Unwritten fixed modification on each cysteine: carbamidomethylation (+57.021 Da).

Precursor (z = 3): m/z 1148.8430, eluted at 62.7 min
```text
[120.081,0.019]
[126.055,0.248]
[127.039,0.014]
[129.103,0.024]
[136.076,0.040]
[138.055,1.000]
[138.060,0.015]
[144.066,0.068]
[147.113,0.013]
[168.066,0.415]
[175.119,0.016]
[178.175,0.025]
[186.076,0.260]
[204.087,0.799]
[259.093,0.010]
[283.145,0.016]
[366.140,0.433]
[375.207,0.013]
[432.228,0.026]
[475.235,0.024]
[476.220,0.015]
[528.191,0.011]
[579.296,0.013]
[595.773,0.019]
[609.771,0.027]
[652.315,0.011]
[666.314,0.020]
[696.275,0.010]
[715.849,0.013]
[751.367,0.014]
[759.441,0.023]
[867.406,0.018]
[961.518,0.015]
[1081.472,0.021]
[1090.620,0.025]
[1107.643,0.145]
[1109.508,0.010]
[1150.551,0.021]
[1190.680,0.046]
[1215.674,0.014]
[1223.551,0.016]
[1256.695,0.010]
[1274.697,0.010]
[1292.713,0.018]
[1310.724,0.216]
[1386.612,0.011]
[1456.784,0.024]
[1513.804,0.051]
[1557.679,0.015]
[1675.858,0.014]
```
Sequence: VLTLAN(+2336.85)FTTK 90%
Modifications: an N-glycan of composition HexNAc6Hex6Fuc1 on N6
Theoretical neutral mass: 3443.4847 Da
Precursor mass error: +6.5 ppm
Share of listed intensity explained: 81%
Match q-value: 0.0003
Protein match: Thy-1 membrane glycoprotein (Thy1, P01831)
Protein positions: 89-98
Order taken from the database: V1-F7
Fragment annotation:
```text
[120.081,0.019] = Imm-F
[126.055,0.248] = ?
[127.039,0.014] = ?
[129.103,0.024] = y1-H2O
[136.076,0.040] = ?
[138.055,1.000] = ox HexNAc fragment
[138.060,0.015] = ?
[144.066,0.068] = ox HexNAc fragment
[147.113,0.013] = y1
[168.066,0.415] = ox HexNAc-2H2O
[175.119,0.016] = ?
[178.175,0.025] = ?
[186.076,0.260] = ox HexNAc-H2O
[204.087,0.799] = ox HexNAc
[259.093,0.010] = ?
[283.145,0.016] = ?
[366.140,0.433] = ox HexHexNAc
[375.207,0.013] = ?
[432.228,0.026] = ?
[475.235,0.024] = ?
[476.220,0.015] = ?
[528.191,0.011] = ox Hex2HexNAc
[579.296,0.013] = ?
[595.773,0.019] = ?
[609.771,0.027] = ?
[652.315,0.011] = ?
[666.314,0.020] = ?
[696.275,0.010] = ?
[715.849,0.013] = ?
[751.367,0.014] = ?
[759.441,0.023] = b7
[867.406,0.018] = ?
[961.518,0.015] = b9
[1081.472,0.021] = ?
[1090.620,0.025] = ?
[1107.643,0.145] = Y0
[1109.508,0.010] = ?
[1150.551,0.021] = ?
[1190.680,0.046] = ?
[1215.674,0.014] = ?
[1223.551,0.016] = ?
[1256.695,0.010] = ?
[1274.697,0.010] = ?
[1292.713,0.018] = ?
[1310.724,0.216] = Y1
[1386.612,0.011] = ?
[1456.784,0.024] = Y1+Fuc
[1513.804,0.051] = Y2
[1557.679,0.015] = ?
[1675.858,0.014] = Y3
```

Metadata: Sample details: organism: Mus musculus; material: brain; treatment: sialidase. Digestion of the proteins employed trypsin. The mass spectrometer used was Orbitrap Fusion Lumos, with HCD as the fragmentation method.